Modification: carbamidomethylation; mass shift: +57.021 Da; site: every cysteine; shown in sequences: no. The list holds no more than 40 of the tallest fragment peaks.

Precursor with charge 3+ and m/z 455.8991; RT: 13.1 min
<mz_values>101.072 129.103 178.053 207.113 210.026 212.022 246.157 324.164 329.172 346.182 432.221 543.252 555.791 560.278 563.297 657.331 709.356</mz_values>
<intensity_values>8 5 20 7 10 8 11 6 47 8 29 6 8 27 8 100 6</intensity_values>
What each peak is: 560.28 [y6], 657.33 [y7], 329.17 [y7 2+], 709.36 [b6], 432.22 [b8 2+], 543.25 [y6-NH3], 563.30 [b5-H2O], 346.18 [b6-H2O 2+], 101.07 [imm. Q]
First choice: EPTRPQPGGGDVR (prob. 80%)

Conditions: Species of origin: Homo sapiens. Peptides were produced with trypsin as the protease. Note that fragmentation was by HCD.